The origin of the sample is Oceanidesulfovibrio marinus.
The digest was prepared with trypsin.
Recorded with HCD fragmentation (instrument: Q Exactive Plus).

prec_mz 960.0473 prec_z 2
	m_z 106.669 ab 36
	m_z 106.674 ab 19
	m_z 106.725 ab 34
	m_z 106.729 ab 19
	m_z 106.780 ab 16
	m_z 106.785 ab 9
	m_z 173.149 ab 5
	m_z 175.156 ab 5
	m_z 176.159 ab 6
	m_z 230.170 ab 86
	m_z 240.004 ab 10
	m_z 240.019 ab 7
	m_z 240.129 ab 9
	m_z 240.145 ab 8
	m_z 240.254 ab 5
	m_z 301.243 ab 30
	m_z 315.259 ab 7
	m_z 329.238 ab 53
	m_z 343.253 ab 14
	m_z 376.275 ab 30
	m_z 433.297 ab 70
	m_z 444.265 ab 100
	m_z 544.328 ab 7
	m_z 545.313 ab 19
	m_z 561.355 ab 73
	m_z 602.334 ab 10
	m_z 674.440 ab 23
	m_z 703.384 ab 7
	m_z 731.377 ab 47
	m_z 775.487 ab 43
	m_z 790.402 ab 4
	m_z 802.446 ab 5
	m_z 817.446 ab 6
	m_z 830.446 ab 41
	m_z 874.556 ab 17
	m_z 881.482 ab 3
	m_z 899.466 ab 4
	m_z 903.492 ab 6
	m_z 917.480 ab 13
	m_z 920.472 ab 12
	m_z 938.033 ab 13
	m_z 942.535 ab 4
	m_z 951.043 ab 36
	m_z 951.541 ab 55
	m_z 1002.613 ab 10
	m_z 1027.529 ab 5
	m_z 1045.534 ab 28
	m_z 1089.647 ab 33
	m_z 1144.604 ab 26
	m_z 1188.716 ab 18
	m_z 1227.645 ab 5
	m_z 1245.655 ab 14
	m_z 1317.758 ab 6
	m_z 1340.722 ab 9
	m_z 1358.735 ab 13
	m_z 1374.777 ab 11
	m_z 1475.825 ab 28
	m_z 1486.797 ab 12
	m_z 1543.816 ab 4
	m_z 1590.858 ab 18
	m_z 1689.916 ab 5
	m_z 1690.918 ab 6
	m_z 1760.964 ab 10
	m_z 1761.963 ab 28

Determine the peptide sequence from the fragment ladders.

At charge 2+, a precursor m/z of 960.0473 gives a neutral mass of 1918.080 Da.

y ladder, read from the C-terminal end, beginning with water plus a proton (19.018):
y1 376.275: +357.257 = K(+229.16)
y2 433.297: +57.022 = G
y3 561.355: +128.058 = Q
y4 674.440: +113.085 = L/I
y5 775.487: +101.047 = T
y6 874.556: +99.069 = V
y7 1002.613: +128.057 = Q
y8 1089.647: +87.034 = S
y9 1188.716: +99.069 = V
y10 1317.758: +129.042 = E
y11 1374.777: +57.019 = G
y12 1475.825: +101.048 = T
y13 1590.858: +115.033 = D
From the last y ion up to MH+: 328.23 = V with the terminal +229.16

Starting from a proton (1.007), the b series reads from the N-terminus:
b1 329.238: +328.231 = V with the terminal +229.16
b2 444.265: +115.027 = D
b3 545.313: +101.048 = T
b4 602.334: +57.021 = G
b5 731.377: +129.043 = E
b6 830.446: +99.069 = V
b7 917.480: +87.034 = S
b8 1045.534: +128.054 = Q
b9 1144.604: +99.070 = V
b10 1245.655: +101.051 = T
b11 1358.735: +113.080 = L/I
b12 1486.797: +128.062 = Q
b13 1543.816: +57.019 = G
Gap from the last b ion to MH+ - H2O: 357.26 = K(+229.16)

The spectrum matches (+229.16)-VDTGEVSQVTIQGK(+229.16), whose calculated mass is 1918.078 Da. Caveat: nothing in these steps tells L from I.

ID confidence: 99%
Peak assignments: 230.170 -> cleaved tag; 301.243 -> a1; 329.238 -> b1; 376.275 -> y1; 433.297 -> y2; 444.265 -> b2; 544.328 -> y3-17; 545.313 -> b3; 561.355 -> y3; 602.334 -> b4; 674.440 -> y4; 703.384 -> a5; 731.377 -> b5; 775.487 -> y5; 802.446 -> a6; 830.446 -> b6; 874.556 -> y6; 899.466 -> b7-18; 917.480 -> b7; 951.043 -> precursor-18^2; 951.541 -> precursor-17^2; 1002.613 -> y7; 1027.529 -> b8-18; 1045.534 -> b8; 1089.647 -> y8; 1144.604 -> b9; 1188.716 -> y9; 1227.645 -> b10-18; 1245.655 -> b10; 1317.758 -> y10; 1340.722 -> b11-18; 1358.735 -> b11; 1374.777 -> y11; 1475.825 -> y12; 1486.797 -> b12; 1543.816 -> b13; 1590.858 -> y13